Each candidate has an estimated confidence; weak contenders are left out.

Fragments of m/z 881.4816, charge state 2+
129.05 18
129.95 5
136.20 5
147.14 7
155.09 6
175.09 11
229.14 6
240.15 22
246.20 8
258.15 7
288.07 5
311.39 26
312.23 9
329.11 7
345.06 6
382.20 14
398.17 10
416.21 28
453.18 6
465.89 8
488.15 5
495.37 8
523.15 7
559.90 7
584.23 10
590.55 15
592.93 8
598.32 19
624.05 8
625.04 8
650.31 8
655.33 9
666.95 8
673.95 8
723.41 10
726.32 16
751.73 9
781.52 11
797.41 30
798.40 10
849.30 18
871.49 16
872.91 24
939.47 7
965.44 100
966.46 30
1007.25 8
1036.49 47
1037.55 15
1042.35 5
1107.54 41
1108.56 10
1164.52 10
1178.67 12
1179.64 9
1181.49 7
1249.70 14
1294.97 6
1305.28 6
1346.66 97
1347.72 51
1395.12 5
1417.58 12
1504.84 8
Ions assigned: 175.09 [y1]; 246.20 [y2]; 598.32 [y6]; 1036.49 [y11]; 1107.54 [y12]; 1178.67 [y13]; 1249.70 [y14]; 1346.66 [y15]; 673.95 [y15^2]; 1504.84 [y17]; 258.15 [b2]; 345.06 [b3]; 416.21 [b4]; 584.23 [b6]; 655.33 [b7]; 1164.52 [b13]; 666.95 [b15^2]; 723.41 [b16^2]; 229.14 [y2-NH3]; 240.15 [b2-H2O]; 398.17 [b4-H2O]; 726.32 [b8 or y7]; 797.41 [y8 or b9]; 965.44 [y10 or b11]; 1037.55 [y11 isotope]; 1108.56 [y12 isotope]; 1179.64 [y13 isotope]; 1347.72 [y15 isotope]
Likeliest peptide: KESAPAAAAPAAQPALAAR
P(correct): 0.99
Modifications: none | Elemental formula: C76H128N24O24 | Precursor error: -2.7 ppm | Intensity explained: 63% | Cleavages seen: 12 of 18 | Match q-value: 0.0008

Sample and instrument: Protease for the digest: trypsin. The fragmentation method was HCD, and the measurements were made on Orbitrap Fusion. Fragments were measured at unit resolution, so match them within 0.5 m/z.